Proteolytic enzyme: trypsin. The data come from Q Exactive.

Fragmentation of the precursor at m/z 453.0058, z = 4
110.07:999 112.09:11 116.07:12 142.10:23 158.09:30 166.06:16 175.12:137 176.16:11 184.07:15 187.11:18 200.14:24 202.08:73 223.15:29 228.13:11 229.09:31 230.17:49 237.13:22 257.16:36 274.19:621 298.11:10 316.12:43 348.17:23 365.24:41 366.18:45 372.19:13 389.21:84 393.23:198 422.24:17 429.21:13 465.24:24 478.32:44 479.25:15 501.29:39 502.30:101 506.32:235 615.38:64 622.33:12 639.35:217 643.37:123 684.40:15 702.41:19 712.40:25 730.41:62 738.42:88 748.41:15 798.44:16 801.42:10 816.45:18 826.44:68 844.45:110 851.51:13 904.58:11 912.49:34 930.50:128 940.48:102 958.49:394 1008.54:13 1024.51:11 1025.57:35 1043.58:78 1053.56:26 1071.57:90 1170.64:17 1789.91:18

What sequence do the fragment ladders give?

The 4+ precursor ion, m/z 453.0058, has neutral mass 1807.994 Da.

y ions, from the C-terminus, starting at water plus a proton (19.018):
y1 175.12: +156.10 = R
y2 274.19: +99.07 = V
y3 389.21: +115.02 = D
y4 502.30: +113.09 = L/I
y5 639.35: +137.05 = H
y6 738.42: +99.07 = V
y7 851.51: +113.09 = L/I
Spacing between the final y ion and MH+: 957.49 = an open gap

b ions read from the N-terminal end; the starting point is a proton (1.007):
b1 393.23: +392.22 = Y with the terminal +229.16
b2 506.32: +113.09 = L/I
b3 643.37: +137.05 = H
b4 730.41: +87.04 = S
b5 844.45: +114.04 = N
b6 958.49: +114.04 = N
b7 1071.57: +113.08 = L/I
b8 1170.64: +99.07 = V

[TMT6plex]-YLHSNNIVHLDVR is the matched peptide, and its calculated mass is 1807.990 Da. These steps cannot tell L from I.

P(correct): 99%
Matched peaks: 110.07 -> immonium H, 274.19 -> y(2), 958.49 -> b(6), 506.32 -> b(2), 639.35 -> y(5), 393.23 -> b(1), 175.12 -> y(1), 930.50 -> a(6), 643.37 -> b(3), 844.45 -> b(5), 940.48 -> b(6)-H2O, 502.30 -> y(4), 1071.57 -> b(7), 738.42 -> y(6), 389.21 -> y(3), 1043.58 -> a(7), 202.08 -> internal-SN, 826.44 -> b(5)-H2O, 615.38 -> a(3), 730.41 -> b(4), 230.17 -> intact tag, 366.18 -> internal-HLD, 478.32 -> a(2), 316.12 -> internal-SNN, 365.24 -> a(1), 257.16 -> y(2)-NH3, 229.09 -> internal-NN, 158.09 -> y(1)-NH3, 1053.56 -> b(7)-H2O, 712.40 -> b(4)-H2O, 465.24 -> internal-VHLD, 200.14 -> internal-NI-CO, 237.13 -> internal-VH, 702.41 -> a(4), 816.45 -> a(5), 1170.64 -> b(8), 184.07 -> internal-SN-H2O, 429.21 -> internal-SNNI, 372.19 -> y(3)-NH3, 851.51 -> y(7), 622.33 -> y(5)-NH3, 228.13 -> internal-NI, 112.09 -> immonium R-NH3, 298.11 -> internal-SNN-H2O